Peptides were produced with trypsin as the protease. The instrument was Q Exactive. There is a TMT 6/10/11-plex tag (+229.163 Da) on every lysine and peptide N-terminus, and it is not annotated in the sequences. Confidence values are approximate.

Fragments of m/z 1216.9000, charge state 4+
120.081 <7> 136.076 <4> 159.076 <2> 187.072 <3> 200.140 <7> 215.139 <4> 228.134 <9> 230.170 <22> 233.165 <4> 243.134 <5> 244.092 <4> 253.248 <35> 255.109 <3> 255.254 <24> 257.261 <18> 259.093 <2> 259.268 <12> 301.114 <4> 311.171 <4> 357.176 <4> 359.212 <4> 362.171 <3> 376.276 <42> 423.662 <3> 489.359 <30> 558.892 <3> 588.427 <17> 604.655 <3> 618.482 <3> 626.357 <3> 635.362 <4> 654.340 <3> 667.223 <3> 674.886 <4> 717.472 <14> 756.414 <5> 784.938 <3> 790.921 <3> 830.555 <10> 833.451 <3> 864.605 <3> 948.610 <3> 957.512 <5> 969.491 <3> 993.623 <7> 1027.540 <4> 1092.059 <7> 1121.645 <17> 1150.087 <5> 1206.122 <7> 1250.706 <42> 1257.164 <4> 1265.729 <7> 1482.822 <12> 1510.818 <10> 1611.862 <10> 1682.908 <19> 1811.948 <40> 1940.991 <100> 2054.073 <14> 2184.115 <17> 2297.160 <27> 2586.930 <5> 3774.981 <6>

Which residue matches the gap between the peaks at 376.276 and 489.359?
Here the gap is 113.083, a match for leucine or isoleucine (L/I) with its residue mass of 113.084.

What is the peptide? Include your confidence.
1. EYLKEEPYTAEEIENITGENLTSFLNINASYLEVIK [99%]

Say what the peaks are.
mz,ion
376.276,y1+ +K
489.359,y2+ +I
588.427,y3+ +V
717.472,y4+ +E
830.555,y5+ +L
993.623,y6+ +Y
1265.729,y9+ +NAS
359.212,b1+ +E
635.362,b3+ +YL
1250.706,b6+ +KEE
1510.818,b8+ +PY
1611.862,b9+ +T
1682.908,b10+ +A
1811.948,b11+ +E
1940.991,b12+ +E
2054.073,b13+ +I
1027.540,b13++
1092.059,b14++ +E
2297.160,b15+ +N
1482.822,a8+
159.076,internal TG
187.072,internal GE
200.140,internal NI-CO
215.139,internal IT
228.134,internal NI
243.134,internal EI
244.092,internal EN
259.093,internal EE
301.114,internal GEN
357.176,internal IEN
362.171,internal PYT
120.081,imm. F
136.076,imm. Y
230.170,cleaved tag

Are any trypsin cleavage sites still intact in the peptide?
Cleavage did not occur after K4; the total is 1.

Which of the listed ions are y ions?
y1, y2, y3, y4, y5, y6 and y9.

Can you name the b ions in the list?
b1, b3, b6, b8, b9, b10, b11, b12, b13, b14 and b15.